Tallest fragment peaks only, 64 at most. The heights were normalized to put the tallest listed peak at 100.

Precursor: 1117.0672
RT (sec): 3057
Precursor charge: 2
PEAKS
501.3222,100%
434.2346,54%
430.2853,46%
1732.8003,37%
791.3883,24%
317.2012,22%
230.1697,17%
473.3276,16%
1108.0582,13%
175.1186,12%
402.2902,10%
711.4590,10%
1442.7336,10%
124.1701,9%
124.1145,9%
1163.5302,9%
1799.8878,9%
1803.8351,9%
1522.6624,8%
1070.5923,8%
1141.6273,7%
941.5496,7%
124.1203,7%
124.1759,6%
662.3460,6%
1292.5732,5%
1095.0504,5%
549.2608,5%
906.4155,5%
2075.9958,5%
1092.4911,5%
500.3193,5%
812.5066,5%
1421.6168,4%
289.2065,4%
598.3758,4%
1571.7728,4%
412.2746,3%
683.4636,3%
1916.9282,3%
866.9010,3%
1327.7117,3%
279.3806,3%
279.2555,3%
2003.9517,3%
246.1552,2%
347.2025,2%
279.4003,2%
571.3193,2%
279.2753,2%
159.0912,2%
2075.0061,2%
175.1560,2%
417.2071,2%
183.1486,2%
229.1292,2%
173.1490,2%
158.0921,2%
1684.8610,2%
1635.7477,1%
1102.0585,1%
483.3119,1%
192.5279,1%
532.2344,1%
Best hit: [TMT6plex]-SLAPITEEAWDEIDSTAR (0.99)
Molecular formula: C94[13C]4H154N23[15N]O35
Theoretical neutral mass: 2232.1113 Da
Precursor mass error: +3.8 ppm
Matched intensity: 88%
Cleavages seen: 17 of 17
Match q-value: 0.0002
Source protein: Bacteriocin (DQK91_03030, A0A6P1ZMJ8)
Position in protein: 7-24
Protein's organism: Oceanidesulfovibrio marinus
Assignments: 175.1186 [y1], 246.1552 [y2], 347.2025 [y3], 434.2346 [y4], 549.2608 [y5], 662.3460 [y6], 791.3883 [y7], 906.4155 [y8], 1092.4911 [y9], 1163.5302 [y10], 1292.5732 [y11], 1421.6168 [y12], 1522.6624 [y13], 1635.7477 [y14], 1732.8003 [y15], 866.9010 [y15^2+], 1803.8351 [y16], 1916.9282 [y17], 317.2012 [b1], 430.2853 [b2], 501.3222 [b3], 598.3758 [b4], 711.4590 [b5], 812.5066 [b6], 941.5496 [b7], 1070.5923 [b8], 1141.6273 [b9], 1327.7117 [b10], 1442.7336 [b11], 1571.7728 [b12], 1684.8610 [b13], 1799.8878 [b14], 158.0921 [y1-17], 229.1292 [y2-17], 417.2071 [y4-17], 532.2344 [y5-17], 412.2746 [b2-18], 483.3119 [b3-18], 289.2065 [a1], 402.2902 [a2], 473.3276 [a3], 683.4636 [a5], 1108.0582 [prec-18^2+], 159.0912 [imm(W)], 230.1697 [tag ion]

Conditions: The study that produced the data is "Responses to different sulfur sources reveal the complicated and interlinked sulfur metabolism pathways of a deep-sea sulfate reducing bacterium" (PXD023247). The sample material stems from Oceanidesulfovibrio marinus. Sample conditions: run type: fraction series; strain: CS1; material: cells. The proteins had been digested by trypsin. Precursors were fragmented using HCD; instrument: Q Exactive Plus.